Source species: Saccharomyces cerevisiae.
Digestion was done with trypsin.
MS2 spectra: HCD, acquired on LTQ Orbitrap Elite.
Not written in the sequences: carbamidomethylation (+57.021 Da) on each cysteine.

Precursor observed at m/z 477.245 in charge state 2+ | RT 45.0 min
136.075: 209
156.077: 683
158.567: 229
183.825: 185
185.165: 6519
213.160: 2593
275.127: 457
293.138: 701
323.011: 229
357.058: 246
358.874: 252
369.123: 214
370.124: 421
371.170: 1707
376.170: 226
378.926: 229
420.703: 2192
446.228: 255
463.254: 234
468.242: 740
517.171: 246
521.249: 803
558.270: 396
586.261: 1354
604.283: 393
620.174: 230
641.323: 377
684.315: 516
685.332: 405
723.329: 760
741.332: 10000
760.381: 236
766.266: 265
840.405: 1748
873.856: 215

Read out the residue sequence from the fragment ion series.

The precursor at m/z 477.245, charge 2+, has a neutral mass of 952.475 Da.

y series | from C-terminus | start H2O + H+ (19.018):
y1 156.077: +137.059 = H
y2 293.138: +137.061 = H
y ion 521.249: +228.111 = a gap consistent with D + L/I, or E + V, or M + P
y ion 684.315: +163.066 = Y
y ion 741.332: +57.017 = G
y ion 840.405: +99.073 = V
Taking the last y ion from MH+ leaves 113.08 = L/I

Sequence with mass gaps: LVGY<gap 228.111>HH. Any L could be I.

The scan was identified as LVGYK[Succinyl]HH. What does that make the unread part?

K[Succinyl] accounts for the 228.111 gap (calc. 228.111).
The whole peptide comes to 952.477 Da, against 952.475 measured.

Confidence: 99%
Fragment matches: 136.075 imm. Y, 156.077 y1+, 185.165 a2+, 213.160 b2+, 275.127 y2-H2O+, 293.138 y2+, 371.170 y5++, 420.703 y6++, 468.242 precursor-H2O++, 521.249 y3+, 586.261 GYK[Succinyl]H internal, 684.315 y4+, 741.332 y5+, 840.405 y6+